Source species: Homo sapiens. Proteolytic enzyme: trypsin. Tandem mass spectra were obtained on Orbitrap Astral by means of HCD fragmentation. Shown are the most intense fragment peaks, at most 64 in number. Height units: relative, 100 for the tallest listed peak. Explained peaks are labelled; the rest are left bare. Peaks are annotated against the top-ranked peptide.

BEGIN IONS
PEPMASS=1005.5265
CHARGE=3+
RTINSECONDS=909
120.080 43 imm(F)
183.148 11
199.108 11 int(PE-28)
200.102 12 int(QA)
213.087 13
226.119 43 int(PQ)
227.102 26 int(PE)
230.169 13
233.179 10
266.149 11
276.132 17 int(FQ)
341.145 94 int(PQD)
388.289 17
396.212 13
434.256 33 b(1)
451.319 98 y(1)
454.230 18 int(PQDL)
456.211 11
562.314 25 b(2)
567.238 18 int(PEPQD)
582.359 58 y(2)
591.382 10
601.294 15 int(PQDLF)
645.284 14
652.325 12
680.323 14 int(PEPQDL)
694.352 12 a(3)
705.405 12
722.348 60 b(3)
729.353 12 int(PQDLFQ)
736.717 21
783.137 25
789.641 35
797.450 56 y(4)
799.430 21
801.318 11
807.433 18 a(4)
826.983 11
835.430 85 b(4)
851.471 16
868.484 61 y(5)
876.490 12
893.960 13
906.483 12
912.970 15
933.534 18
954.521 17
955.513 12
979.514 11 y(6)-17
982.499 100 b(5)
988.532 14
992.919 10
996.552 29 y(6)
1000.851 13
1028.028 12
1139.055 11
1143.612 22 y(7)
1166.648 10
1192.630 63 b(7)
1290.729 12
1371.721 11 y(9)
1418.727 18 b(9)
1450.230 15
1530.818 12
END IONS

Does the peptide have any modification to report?
Yes; a TMTpro tag on the N-terminus, carbamidomethylation on C3 and a TMTpro tag on K20.

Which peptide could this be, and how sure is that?
[TMTpro]-EQC[Carbamidomethyl]LFPLPEPQDLFQASQMK[TMTpro]
Est. probability: 0.99
Not ruled out: -

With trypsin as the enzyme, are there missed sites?
The peptide contains none.

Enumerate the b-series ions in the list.
b1, b2, b3, b4, b5, b7 and b9.

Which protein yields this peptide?
Formin-2 (FMN2, Q9NZ56), residues 1553 to 1572.